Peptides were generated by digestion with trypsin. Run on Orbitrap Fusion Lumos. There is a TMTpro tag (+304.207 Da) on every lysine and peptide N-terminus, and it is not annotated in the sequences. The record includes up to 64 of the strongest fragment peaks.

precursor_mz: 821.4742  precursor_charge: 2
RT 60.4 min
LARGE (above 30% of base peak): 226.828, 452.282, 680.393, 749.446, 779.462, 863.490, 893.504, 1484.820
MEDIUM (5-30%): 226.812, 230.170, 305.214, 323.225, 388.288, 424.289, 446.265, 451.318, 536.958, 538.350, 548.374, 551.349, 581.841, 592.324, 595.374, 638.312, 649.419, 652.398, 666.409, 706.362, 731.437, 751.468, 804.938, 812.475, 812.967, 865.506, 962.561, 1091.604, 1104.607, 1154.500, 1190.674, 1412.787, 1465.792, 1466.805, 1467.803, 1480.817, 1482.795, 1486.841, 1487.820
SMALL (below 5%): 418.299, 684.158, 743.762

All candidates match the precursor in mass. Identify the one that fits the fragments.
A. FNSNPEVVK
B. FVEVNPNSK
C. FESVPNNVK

Option B: FVEVNPNSK.

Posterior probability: 0.99
Annotated peaks:
451.318,y1 +K
538.350,y2 +S
652.398,y3 +N
749.446,y4 +P
863.490,y5 +N
962.561,y6 +V
1091.604,y7 +E
1190.674,y8 +V
452.282,b1 +F
551.349,b2 +V
680.393,b3 +E
779.462,b4 +V
893.504,b5 +N
1104.607,b7 +PN
731.437,y4-H2O
424.289,a1
751.468,a4
865.506,a5
812.475,prec-H2O²⁺
812.967,prec-NH3²⁺
305.214,tag ion